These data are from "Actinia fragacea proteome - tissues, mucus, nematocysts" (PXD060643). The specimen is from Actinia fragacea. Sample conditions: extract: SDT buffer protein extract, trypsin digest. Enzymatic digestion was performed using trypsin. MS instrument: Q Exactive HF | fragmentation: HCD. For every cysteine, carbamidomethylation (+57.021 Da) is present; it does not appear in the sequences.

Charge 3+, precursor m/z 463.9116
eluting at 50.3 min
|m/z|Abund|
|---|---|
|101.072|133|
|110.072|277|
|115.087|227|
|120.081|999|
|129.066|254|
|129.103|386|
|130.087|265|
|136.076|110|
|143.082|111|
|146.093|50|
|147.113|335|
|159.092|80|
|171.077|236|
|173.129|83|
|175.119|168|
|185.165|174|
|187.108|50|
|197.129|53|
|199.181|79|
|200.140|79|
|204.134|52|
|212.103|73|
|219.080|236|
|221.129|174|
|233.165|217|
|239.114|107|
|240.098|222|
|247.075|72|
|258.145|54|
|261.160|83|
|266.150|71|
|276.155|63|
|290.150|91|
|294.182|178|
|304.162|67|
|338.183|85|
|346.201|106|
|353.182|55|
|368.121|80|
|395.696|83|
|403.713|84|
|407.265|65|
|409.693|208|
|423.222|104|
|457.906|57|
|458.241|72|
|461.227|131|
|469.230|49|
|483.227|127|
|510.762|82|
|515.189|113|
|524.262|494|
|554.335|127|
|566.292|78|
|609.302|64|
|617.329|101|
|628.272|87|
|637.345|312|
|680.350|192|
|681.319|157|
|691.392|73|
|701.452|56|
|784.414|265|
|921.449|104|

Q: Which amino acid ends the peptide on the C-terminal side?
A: Residue: lysine (K).

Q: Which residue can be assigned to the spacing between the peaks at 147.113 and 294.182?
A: The match is phenylalanine (F): gap 147.069, residue mass 147.068.

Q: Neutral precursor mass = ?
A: 1388.713 Da, which is the difference m/z − 1.00728 multiplied by 3.

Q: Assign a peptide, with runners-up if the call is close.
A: QQLVDDHFLFK (99%)

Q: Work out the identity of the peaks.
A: 101.072 is a1 | 110.072 is imm(H) | 120.081 is imm(F) | 129.103 is y1-H2O | 130.087 is y1-NH3 | 147.113 is y1 | 204.134 is y3^2 | 233.165 is internal-FL-CO | 239.114 is b2-H2O | 240.098 is b2-NH3 | 261.160 is internal-FL | 294.182 is y2 | 346.201 is y5^2 | 353.182 is b3-NH3 | 368.121 is internal-DDH | 403.713 is y6^2 | 407.265 is y3 | 409.693 is b7-H2O^2 | 457.906 is parent-H2O^3 | 458.241 is parent-H2O^3 13C | 461.227 is y7^2 | 483.227 is b8-H2O^2 | 510.762 is y8^2 | 515.189 is internal-DDHF | 554.335 is y4 | 566.292 is b5-H2O | 681.319 is b6-H2O | 691.392 is y5 | 921.449 is y7

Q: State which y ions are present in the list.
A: y1, y2, y3, y4, y5, y6, y7 and y8.